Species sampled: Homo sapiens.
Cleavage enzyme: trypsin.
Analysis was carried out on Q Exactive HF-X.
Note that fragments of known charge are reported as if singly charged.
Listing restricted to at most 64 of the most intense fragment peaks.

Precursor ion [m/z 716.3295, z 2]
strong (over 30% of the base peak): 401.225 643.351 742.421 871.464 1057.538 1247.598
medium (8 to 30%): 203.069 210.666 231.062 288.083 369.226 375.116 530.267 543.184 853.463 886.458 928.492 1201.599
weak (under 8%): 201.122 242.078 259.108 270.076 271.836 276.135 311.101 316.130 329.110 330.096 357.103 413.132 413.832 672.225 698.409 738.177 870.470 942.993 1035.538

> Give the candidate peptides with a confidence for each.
{"DDGSWEVIEGYR[+6.0201]": "99%"}

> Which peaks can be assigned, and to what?
a2 203.07, b2 231.06, b3 288.08, int(WE) 316.13, b4-H2O 357.10, b4 375.12, y3 401.23, y4 530.27, b5-H2O 543.18, y5 643.35, b6-H2O 672.23, y6 742.42, y7 871.46, y8 1057.54, y10 1201.60

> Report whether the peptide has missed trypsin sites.
No.